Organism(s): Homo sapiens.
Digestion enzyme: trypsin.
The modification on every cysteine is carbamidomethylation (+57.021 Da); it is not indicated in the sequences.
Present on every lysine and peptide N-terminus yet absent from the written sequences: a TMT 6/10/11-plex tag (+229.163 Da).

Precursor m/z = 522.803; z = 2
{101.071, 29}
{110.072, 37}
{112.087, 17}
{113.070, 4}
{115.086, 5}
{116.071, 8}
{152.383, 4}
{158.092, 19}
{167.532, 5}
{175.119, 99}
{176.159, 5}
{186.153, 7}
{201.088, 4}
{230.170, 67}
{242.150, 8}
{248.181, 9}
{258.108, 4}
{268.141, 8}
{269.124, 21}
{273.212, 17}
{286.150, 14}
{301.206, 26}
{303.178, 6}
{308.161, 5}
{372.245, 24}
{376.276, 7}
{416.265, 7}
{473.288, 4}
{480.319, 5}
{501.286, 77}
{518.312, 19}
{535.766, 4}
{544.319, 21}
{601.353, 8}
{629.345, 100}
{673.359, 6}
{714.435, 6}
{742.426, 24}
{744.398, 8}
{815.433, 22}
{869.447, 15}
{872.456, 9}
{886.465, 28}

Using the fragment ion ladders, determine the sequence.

Precursor at m/z 522.803 and 2+, hence neutral mass 1043.591 Da.

With water plus a proton (19.018) as the starting point, the y ladder from the C-terminus reads:
y1 175.119: +156.101 = R
y2 303.178: +128.059 = Q
y3 416.265: +113.087 = L/I
y4 544.319: +128.054 = Q
y5 673.359: +129.040 = E
y6 744.398: +71.039 = A
Last y ion to whole peptide (MH+): 300.20 = A with the terminal +229.16

Here is the b series, read from the N-terminus and starting from a proton (1.007):
b1 301.206: +300.199 = A with the terminal +229.16
b2 372.245: +71.039 = A
b3 501.286: +129.041 = E
b4 629.345: +128.059 = Q
b5 742.426: +113.081 = L/I
Remaining mass between the last b ion and MH+ - H2O: 284.16 = a mass that would fit Q + R

Matched peptide: AAEQLQR. Calculated mass: 1043.593 Da. Caveat: nothing in these steps tells L from I.

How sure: 0.99
Explained peaks: {"y1": 175.119, "y2": 303.178, "y3": 416.265, "y4": 544.319, "y5": 673.359, "y6": 744.398, "b1": 301.206, "b2": 372.245, "b3": 501.286, "b4": 629.345, "b5": 742.426, "y1-17": 158.092, "y2-17": 286.150, "a1": 273.212, "a3": 473.288, "a4": 601.353, "a5": 714.435, "int AE": 201.088, "int QL": 242.150, "int EQ": 258.108, "immonium Q": 101.071, "immonium R-17": 112.087, "whole tag": 230.170}